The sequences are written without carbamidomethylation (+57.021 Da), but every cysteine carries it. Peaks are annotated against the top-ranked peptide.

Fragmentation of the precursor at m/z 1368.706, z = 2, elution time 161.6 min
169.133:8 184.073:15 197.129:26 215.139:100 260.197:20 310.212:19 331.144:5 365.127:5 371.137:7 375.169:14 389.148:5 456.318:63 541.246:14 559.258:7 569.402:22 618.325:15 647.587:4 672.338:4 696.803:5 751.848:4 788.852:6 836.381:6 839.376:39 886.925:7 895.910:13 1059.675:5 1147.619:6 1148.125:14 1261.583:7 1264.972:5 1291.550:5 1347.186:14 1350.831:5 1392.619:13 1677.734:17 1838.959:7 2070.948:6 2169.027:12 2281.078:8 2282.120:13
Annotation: 260.197 (y2 +IK), 456.318 (y4 +PV), 569.402 (y5 +L), 1059.675 (y9), 1147.619 (y20(2+)), 1261.583 (b11), 1392.619 (b12 +M), 696.803 (b12(2+)), 1677.734 (b15 +LGD), 839.376 (b15(2+)), 895.910 (b16(2+) +L), 2281.078 (b20), 886.925 (b16-18(2+)), 310.212 (internal VLP), 1148.125 (y20(2+) M+1)
Top hit: TPEDIRDGFTEMLGDLFMVLPVIK
Confidence: 90%
Mods: none; Molecular formula: C124H198N28O37S2; Matched intensity: 45%; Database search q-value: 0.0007; Observed mass: 2735.397 Da; Order not fixed by the main ion series: T1-D4, I5-E11, L13-D15, F17-V19, P21-V22, I23-K24

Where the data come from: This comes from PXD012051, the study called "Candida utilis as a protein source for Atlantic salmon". Sample source (organism): Salmo salar. Recorded for this sample: material: blood plasma. Proteins were digested with trypsin. Instrument: Q Exactive.